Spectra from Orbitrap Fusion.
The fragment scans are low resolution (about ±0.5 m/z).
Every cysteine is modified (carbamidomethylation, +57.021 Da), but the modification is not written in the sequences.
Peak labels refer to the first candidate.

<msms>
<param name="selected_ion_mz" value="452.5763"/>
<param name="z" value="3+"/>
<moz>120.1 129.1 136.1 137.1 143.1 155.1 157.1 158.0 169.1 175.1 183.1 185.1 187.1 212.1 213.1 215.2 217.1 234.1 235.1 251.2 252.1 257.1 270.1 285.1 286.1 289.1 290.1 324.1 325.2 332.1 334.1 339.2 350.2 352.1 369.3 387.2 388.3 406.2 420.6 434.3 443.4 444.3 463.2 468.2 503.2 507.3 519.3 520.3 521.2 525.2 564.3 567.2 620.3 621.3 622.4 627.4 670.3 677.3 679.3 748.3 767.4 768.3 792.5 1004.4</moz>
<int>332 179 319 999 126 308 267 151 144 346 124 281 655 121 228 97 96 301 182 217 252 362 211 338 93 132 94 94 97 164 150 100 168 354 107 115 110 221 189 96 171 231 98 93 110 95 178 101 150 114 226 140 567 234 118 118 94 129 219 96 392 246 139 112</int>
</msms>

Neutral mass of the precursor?
1354.707 Da, found by subtracting 1.00728 from the m/z and multiplying the difference by 3.

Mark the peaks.
155.1  y(1)
270.1  y(2)
406.2  y(3)
521.2  y(4)
679.3  y(6)
792.5  y(7)
1004.4  y(9)
215.2  b(2)
352.1  b(3)
564.3  b(5)
677.3  b(6)
339.2  b(6)++
137.1  y(1)-H2O
252.1  y(2)-H2O
334.1  b(3)-H2O
187.1  a(2)
324.1  a(3)
503.2  y(4)-H2O or y(9)++

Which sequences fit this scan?
TLHPDLGTDK[+8.0142]DK[+8.0142], 0.99

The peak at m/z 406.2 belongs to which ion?
The m/z 406.2 peak is y(3), meaning the last 3 residues (KDK), charge 1+.

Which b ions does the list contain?
b2, b3, b5 and b6.

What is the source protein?
L-lactate dehydrogenase A chain (LDHA, P00338), residues 213 to 224.